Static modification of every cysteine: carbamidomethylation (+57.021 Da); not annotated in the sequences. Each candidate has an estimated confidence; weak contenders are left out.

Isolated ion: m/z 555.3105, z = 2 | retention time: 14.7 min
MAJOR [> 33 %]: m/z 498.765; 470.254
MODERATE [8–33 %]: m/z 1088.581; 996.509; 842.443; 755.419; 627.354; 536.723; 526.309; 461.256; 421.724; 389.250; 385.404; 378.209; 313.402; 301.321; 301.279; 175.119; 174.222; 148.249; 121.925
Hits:
- IGPSQTHTIR - 99%
Mods: none; Elemental formula: C47H80N16O15; Precursor error: +6.8 ppm; Backbone bonds with an ion: 8 of 9; Source protein: Proteoglycan 4 (PRG4, Q92954); Residues: 1308-1317; Specificity: one end was not made by the enzyme; Stretches of unproven order: T8-I9
Fragment matches:
175.119	y1
378.209	y6(2+)
389.250	y3
421.724	y7(2+)
461.256	y8-H2O(2+)
470.254	y8(2+)
498.765	y9(2+)
526.309	y4
627.354	y5
755.419	y6
842.443	y7
996.509	y9

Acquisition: Species sampled: Homo sapiens. Sample details: material: articular cartilage; clinical group: normal (Collins grade 0-1); treatment: no treatment; time: 21 days culture; medium: low-glucose phenol red-free DMEM. Digestion: trypsin. MS instrument: Q Exactive HF-X | fragmentation: HCD.